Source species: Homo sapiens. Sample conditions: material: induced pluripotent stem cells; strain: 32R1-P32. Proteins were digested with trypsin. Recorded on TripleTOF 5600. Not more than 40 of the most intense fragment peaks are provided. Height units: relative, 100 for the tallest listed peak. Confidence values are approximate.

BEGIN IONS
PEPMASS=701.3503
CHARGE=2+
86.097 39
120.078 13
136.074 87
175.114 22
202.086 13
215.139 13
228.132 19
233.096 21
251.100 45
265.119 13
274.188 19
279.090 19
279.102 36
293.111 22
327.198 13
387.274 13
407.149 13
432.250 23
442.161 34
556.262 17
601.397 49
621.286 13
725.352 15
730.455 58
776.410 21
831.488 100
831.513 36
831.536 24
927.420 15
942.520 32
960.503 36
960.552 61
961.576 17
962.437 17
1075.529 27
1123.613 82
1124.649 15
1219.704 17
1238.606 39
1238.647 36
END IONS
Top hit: YDYETETLIVR
P(correct): 99%
Mods: none
Calculated mass: 1400.6824 Da
Precursor error: +2.6 ppm
Share of listed intensity explained: 59%
Bond coverage: 8 of 10
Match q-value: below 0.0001
Species: Homo sapiens
Precursor neutral mass: 1400.686 Da
Order taken from the database: T7-L8, V10-R11
Matched peaks: 86.10 is L/I immonium | 136.07 is Y immonium | 215.14 is int. TL | 251.10 is a2 | 274.19 is y2 | 279.10 is b2 | 387.27 is y3 | 442.16 is b3 | 601.40 is y5 | 730.46 is y6 | 831.49 is y7 | 942.52 is y8-H2O | 960.55 is y8 | 1123.61 is y9 | 1238.61 is y10